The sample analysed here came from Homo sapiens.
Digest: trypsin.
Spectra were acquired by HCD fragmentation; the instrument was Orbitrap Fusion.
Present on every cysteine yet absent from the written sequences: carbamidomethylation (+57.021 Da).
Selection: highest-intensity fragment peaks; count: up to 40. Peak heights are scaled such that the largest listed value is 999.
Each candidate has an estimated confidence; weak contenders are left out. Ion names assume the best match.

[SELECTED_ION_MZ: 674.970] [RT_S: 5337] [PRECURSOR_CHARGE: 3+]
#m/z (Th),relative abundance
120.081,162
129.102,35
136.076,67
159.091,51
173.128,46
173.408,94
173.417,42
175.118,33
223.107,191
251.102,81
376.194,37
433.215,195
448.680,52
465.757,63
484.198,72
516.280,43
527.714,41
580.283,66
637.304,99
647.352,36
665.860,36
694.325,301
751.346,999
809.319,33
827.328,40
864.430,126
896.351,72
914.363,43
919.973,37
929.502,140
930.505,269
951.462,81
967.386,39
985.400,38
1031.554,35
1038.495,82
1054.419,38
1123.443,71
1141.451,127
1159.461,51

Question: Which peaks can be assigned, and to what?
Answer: 120.08 is immonium F; 136.08 is immonium Y; 175.12 is y1; 223.11 is a2; 251.10 is b2; 376.19 is y4; 433.22 is y5; 580.28 is y6; 637.30 is y7; 694.33 is y8; 751.35 is y9; 809.32 is b10-H2O; 827.33 is b10; 864.43 is y10; 896.35 is b11-H2O; 914.36 is b11; 951.46 is y11; 967.39 is b12-H2O; 985.40 is b12; 1038.50 is y12; 1054.42 is b13-H2O; 1141.45 is b14-H2O; 1159.46 is b14

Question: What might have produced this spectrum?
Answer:
* SYGGGSGGGFSASSLGGGFGGGSR, probability 0.99